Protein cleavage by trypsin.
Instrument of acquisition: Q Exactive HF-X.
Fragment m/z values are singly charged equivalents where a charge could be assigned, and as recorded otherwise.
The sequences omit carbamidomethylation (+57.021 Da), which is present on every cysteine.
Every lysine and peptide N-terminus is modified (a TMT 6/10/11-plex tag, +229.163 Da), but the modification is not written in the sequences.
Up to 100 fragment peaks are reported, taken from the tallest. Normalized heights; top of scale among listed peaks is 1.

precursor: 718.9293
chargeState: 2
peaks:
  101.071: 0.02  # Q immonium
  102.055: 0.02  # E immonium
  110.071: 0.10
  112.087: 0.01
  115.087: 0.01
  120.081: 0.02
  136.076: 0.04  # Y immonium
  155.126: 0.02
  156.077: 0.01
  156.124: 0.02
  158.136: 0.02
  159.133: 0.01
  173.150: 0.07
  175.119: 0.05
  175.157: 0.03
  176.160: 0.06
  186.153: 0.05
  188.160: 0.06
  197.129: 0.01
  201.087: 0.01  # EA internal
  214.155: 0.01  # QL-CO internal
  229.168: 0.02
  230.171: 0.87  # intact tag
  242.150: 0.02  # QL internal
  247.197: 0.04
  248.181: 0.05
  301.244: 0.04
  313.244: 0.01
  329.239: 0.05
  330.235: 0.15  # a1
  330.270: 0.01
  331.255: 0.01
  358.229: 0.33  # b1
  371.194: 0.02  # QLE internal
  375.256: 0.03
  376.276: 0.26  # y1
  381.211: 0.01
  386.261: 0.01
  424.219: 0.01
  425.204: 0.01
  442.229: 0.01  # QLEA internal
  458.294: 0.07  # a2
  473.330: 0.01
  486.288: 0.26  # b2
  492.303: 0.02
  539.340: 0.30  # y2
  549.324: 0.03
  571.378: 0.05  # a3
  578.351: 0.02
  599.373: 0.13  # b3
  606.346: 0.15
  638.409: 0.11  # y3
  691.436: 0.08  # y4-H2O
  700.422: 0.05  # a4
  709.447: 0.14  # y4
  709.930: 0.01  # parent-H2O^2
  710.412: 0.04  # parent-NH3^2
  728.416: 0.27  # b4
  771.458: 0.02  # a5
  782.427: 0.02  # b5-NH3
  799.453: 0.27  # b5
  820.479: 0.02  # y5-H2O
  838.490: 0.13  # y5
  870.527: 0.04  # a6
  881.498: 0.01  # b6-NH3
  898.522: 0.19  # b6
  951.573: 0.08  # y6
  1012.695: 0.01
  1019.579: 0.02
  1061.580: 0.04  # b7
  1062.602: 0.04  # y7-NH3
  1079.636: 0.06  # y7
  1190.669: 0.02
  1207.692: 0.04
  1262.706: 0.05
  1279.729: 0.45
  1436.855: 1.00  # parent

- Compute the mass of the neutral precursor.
  1435.844 Da, from (m/z − 1.00728) × 2.

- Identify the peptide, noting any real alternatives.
  QQLEAVYK 99%

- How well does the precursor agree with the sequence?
  The deviation from the calculated m/z of 718.9293 is 0.0 ppm.

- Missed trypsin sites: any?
  Missed sites: 0.

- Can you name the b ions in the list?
  b1, b2, b3, b4, b5, b6 and b7.

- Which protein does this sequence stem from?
  Activating transcription factor 7-interacting protein 1 (ATF7IP, Q6VMQ6), residues 24 to 31.